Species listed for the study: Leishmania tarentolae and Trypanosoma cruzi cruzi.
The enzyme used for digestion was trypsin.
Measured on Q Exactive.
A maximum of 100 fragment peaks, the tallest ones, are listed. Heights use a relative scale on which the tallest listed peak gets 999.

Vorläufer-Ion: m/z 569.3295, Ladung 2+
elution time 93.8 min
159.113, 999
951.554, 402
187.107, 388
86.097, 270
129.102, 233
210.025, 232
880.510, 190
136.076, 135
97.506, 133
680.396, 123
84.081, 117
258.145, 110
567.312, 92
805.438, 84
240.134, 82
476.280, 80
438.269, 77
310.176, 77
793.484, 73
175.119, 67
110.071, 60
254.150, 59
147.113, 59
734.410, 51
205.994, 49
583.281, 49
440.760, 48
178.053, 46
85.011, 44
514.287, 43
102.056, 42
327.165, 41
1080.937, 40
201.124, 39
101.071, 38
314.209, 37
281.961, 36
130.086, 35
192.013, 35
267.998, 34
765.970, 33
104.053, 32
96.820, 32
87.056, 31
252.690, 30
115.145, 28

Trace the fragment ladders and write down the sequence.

For the precursor at m/z 569.3295 in charge state 2+, the neutral mass is 1136.644 Da.

The y series goes from the C-terminus, and its starting value is water plus a proton (19.018):
y1 147.113: +128.095 = K
y2 310.176: +163.063 = Y
y3 438.269: +128.093 = K
y4 567.312: +129.043 = E
y5 680.396: +113.084 = L/I
y6 793.484: +113.088 = L/I
y7 880.510: +87.026 = S
y8 951.554: +71.044 = A
From: last y ion; to: whole peptide (MH+); difference: 186.10 = tentatively W, or S + V, order unknown

Start at 1.007 (a proton) and follow the b series from the N-terminus:
b2 187.107: +186.100 = tentatively S + V, order unknown
b3 258.145: +71.038 = A

Reading, N- to C-terminus: [186.100]ASLLEKYK (unresolved stretches are given as masses). L stands for leucine or isoleucine, which have the same mass.

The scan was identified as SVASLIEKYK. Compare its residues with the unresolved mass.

Gap 186.100 -> SV (186.100)
The peptide's calculated mass is 1136.644 Da.

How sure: 99%
Annotation: 159.113 is a2; 951.554 is y8; 187.107 is b2; 86.097 is imm(L/I); 129.102 is y1-H2O; 880.510 is y7; 136.076 is imm(Y); 680.396 is y5; 84.081 is imm(K-NH3); 258.145 is b3; 567.312 is y4; 240.134 is b3-H2O; 476.280 is y8++; 438.269 is y3; 310.176 is y2; 793.484 is y6; 147.113 is y1; 440.760 is y7++; 102.056 is imm(E); 327.165 is b4-H2O; 201.124 is int SL; 314.209 is int SLI; 130.086 is y1-NH3